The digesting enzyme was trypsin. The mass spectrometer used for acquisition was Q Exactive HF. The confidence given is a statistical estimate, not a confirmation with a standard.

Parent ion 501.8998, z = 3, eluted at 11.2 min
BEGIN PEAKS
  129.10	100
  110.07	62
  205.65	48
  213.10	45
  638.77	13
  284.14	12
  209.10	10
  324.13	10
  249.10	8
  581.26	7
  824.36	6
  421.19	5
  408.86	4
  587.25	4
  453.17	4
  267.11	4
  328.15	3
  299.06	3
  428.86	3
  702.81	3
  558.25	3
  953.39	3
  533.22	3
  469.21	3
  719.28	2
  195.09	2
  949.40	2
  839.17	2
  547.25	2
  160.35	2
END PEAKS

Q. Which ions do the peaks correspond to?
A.
| m/z | ion |
|---|---|
| 213.10 | y(2) |
| 284.14 | y(3) |
| 421.19 | y(4) |
| 558.25 | y(5) |
| 824.36 | y(7) |
| 953.39 | y(8) |
| 581.26 | y(10)++ |
| 638.77 | y(11)++ |
| 702.81 | y(12)++ |
| 195.09 | y(2)-H2O |
| 209.10 | int(AH) |
| 249.10 | int(HE-H2O) |
| 267.11 | int(HE) |
| 324.13 | int(DAH) |
| 453.17 | int(DAHE) |
| 110.07 | imm(H) |

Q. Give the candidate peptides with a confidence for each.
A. VKDAHEHEHHAHG 0.99

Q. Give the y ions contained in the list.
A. y2, y3, y4, y5, y7, y8, y10, y11 and y12.

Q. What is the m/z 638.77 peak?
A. What appears at m/z 638.77 is y(11)++, namely the last 11 residues (DAHEHEHHAHG), charge 2+.

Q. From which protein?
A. Transcriptional regulatory protein, asnC family (PF0739, Q8U2U0), residues 254 to 266 (not unique: other genes encoding it, 1).